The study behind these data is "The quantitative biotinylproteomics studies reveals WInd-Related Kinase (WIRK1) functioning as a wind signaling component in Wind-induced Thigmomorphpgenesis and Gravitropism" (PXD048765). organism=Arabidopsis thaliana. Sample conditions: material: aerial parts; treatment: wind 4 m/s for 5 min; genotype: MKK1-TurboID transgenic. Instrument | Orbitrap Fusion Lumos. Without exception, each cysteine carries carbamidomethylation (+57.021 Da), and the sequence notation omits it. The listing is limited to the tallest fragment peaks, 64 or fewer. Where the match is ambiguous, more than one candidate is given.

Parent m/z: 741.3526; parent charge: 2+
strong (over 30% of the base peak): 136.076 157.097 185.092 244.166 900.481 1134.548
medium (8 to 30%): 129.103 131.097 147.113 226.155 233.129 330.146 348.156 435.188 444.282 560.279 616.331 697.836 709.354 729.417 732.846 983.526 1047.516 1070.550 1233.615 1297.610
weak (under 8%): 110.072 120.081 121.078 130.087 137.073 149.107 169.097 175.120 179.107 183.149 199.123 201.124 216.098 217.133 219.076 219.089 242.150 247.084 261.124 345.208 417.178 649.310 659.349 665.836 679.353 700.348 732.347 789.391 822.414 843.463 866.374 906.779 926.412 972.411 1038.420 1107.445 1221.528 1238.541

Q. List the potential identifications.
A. SPYSM(+15.99)GNLGDSLPK
Reliability: confident

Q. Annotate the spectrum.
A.
244.166,y2+
136.076,Imm-Y
185.092,b2+
1134.548,y11+
900.481,y9+
157.097,a2+
129.103,y1-H2O+
348.156,b3+
616.331,y6+
697.836,y13++
444.282,y4+
1070.550,y11-CH4SO+
1297.610,y12+
709.354,p-CH4SO++
1047.516,y10+
147.113,y1+
226.155,y2-H2O+
330.146,b3-H2O+
435.188,b4+
729.417,y7+
983.526,y10-CH4SO+
732.846,p-H2O++ M+1
233.129,int PY-CO
1233.615,y12-CH4SO+
1038.420,b10+
732.347,p-H2O++
417.178,b4-H2O+
665.836,y13-CH4SO++
866.374,b8+
1238.541,b12+
843.463,y8+
261.124,int PY
201.124,int SL
130.087,y1-NH3+
649.310,y12++
1107.445,b11-H2O+

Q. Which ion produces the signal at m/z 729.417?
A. Peak m/z 729.417 -> y7+: the last 7 residues (LGDSLPK), charge 1+.

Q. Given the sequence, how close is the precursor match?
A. theoretical_mz=741.3507; error=+2.6 ppm.

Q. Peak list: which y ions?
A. y1, y2, y4, y6, y7, y8, y9, y10, y11, y12 and y13.